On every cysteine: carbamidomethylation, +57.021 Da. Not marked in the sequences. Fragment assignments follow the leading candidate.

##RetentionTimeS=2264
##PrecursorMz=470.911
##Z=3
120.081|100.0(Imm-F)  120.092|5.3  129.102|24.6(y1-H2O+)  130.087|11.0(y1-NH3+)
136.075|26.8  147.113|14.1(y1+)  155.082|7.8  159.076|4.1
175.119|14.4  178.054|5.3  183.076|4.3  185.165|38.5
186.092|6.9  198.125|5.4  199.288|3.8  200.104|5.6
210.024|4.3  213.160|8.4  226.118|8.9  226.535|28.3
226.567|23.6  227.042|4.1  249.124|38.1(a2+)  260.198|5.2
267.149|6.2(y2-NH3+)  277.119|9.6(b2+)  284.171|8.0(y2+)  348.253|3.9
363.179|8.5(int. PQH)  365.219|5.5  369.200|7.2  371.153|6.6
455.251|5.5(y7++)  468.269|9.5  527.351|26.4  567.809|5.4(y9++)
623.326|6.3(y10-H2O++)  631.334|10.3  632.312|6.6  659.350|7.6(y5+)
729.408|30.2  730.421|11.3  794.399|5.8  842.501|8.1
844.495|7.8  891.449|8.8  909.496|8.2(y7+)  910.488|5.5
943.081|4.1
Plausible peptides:
* FEPQHIFEVHK | 99%
Modifications: none; Elemental formula: C67H95N17O17; Explained intensity: 41%; Backbone bonds with an ion: 5 of 10; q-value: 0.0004
Another precursor seems to contribute: AQGFDPYYVGHR (3+), giving 175.12 (y1+) | 200.10 (b2+) | 369.20 (y3+) | 468.27 (y4+) | 631.33 (y5+) | 794.40 (y6+) | 891.45 (y7+)

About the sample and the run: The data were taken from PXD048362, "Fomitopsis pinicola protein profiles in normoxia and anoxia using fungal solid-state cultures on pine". Sample: Fomitopsis pinicola. The sample was digested using trypsin. Instrument | Orbitrap Exploris 480.